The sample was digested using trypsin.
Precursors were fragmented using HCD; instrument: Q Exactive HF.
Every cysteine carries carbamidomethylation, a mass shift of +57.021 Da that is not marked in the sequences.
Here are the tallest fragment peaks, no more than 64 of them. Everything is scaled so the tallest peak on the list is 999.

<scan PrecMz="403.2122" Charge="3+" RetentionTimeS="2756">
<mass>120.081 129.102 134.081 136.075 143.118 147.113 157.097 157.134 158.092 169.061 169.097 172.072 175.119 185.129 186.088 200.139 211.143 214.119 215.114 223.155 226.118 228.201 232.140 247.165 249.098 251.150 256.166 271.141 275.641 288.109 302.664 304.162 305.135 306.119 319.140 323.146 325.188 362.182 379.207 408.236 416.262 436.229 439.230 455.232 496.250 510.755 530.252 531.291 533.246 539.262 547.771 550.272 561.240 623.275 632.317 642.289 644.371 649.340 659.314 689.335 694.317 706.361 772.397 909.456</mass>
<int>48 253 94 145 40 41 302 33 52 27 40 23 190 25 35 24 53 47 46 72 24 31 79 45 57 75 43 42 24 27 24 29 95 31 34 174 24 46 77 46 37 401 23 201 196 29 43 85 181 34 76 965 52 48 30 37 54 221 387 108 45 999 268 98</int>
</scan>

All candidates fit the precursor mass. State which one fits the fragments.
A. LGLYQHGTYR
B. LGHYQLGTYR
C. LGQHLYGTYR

Answer: C
How many b and y ions does each candidate match? 4 for A, 4 for B and 9 for C.

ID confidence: secure
Peak annotations: 136.075: Imm-Y; 143.118: a2; 158.092: y1-NH3; 175.119: y1; 323.146: internal GQH; 408.236: a4; 436.229: b4; 439.230: y3; 455.232: y7²⁺; 496.250: y4; 539.262: y9-NH3²⁺; 547.771: y9²⁺; 642.289: y5-NH3; 659.314: y5; 772.397: y6; 909.456: y7
Probable co-eluting peptide: VGVNGFGR, 2+, precursor 403.22. Ions: 157.097: b2; 232.140: y2; 256.166: b3; 379.207: y3; 550.272: y5; 649.340: y6; 706.361: y7